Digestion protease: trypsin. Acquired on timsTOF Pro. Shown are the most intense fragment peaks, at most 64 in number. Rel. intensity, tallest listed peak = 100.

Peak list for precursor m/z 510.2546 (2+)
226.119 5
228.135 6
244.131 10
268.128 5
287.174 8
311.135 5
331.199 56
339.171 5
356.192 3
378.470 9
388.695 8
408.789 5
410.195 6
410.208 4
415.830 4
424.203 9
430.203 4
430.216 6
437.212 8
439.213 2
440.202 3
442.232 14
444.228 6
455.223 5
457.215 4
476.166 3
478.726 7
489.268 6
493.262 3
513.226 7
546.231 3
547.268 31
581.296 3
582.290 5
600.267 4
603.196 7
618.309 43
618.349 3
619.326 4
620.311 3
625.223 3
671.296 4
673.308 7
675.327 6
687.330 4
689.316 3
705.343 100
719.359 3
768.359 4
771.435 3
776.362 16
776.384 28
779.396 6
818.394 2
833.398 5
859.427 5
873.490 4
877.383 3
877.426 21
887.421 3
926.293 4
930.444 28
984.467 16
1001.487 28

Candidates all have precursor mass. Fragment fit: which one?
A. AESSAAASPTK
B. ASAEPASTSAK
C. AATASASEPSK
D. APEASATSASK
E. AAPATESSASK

Selected: C, AATASASEPSK. b and y ion matches: 1 for A, 1 for B, 10 for C, 1 for D and 2 for E.

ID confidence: 99%
Marked peaks: 331.199: y3 +PSK | 547.268: y5 +SE | 618.309: y6 +A | 705.343: y7 +S | 776.384: y8 +A | 388.695: y8 2+ | 877.426: y9 +T | 439.213: y9 2+ | 244.131: b3 +AAT | 689.316: b8 | 442.232: y4-H2O | 687.330: y7-H2O | 859.427: y9-H2O | 430.216: y9-H2O 2+ | 930.444: y10-H2O | 226.119: b3-H2O | 455.223: b6-H2O | 671.296: b8-H2O | 768.359: b9-H2O